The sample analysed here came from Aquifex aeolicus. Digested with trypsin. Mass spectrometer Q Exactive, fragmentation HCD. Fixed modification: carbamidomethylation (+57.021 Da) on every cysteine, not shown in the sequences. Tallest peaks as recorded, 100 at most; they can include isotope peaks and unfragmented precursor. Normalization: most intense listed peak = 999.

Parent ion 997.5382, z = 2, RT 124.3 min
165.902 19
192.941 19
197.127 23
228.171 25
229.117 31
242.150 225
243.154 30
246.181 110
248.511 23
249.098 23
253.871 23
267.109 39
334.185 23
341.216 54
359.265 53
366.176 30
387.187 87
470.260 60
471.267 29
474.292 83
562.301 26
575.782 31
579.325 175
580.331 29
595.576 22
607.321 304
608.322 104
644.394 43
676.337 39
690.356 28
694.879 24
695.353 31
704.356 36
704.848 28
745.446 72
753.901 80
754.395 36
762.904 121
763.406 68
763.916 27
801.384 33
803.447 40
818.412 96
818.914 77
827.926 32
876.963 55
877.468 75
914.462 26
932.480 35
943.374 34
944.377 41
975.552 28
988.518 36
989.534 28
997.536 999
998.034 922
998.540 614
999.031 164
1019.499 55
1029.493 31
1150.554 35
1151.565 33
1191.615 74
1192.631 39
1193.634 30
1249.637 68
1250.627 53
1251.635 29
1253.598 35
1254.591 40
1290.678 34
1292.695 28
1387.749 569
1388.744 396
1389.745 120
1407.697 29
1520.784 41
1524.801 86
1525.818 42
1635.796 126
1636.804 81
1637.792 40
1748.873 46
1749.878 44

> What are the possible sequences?
IQVEHPVSEMVTGIDIVK (0.99)

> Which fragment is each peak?
197.127 = int. PV, 228.171 = y2-H2O, 229.117 = int. VE, 242.150 = b2, 243.154 = b2+i, 246.181 = y2, 249.098 = int. EH-H2O, 267.109 = int. EH, 334.185 = int. HPV, 341.216 = b3, 359.265 = y3, 366.176 = int. VEH, 387.187 = int. TGID, 470.260 = b4, 471.267 = b4+i, 474.292 = y4, 575.782 = b10^2, 579.325 = a5, 580.331 = a5+i, 607.321 = b5, 608.322 = b5+i, 644.394 = y6, 695.353 = b13-H2O^2, 704.356 = b13^2, 745.446 = y7, 753.901 = y14-H2O^2, 762.904 = y14^2, 763.406 = y14^2+i, 803.447 = b7, 818.412 = b15^2, 818.914 = b15^2+i, 876.963 = y16^2, 877.468 = y16^2+i, 932.480 = y17-NH3^2, 975.552 = y9, 988.518 = precursor-H2O^2, 997.536 = precursor^2, 998.034 = precursor^2+i, 998.540 = precursor^2+2i, 1019.499 = b9, 1150.554 = b10, 1151.565 = b10+i, 1191.615 = y11, 1249.637 = b11, 1290.678 = y12, 1387.749 = y13, 1388.744 = y13+i, 1389.745 = y13+2i, 1407.697 = b13, 1520.784 = b14, 1524.801 = y14, 1525.818 = y14+i, 1635.796 = b15, 1636.804 = b15+i, 1748.873 = b16, 1749.878 = b16+i

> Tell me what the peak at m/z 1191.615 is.
m/z 1191.615 represents y11, namely the last 11 residues (SEMVTGIDIVK), charge 1+.

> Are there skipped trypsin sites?
There are none.

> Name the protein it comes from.
Pyruvate carboxylase n-terminal domain (pycB, O67483), residues 292 to 309.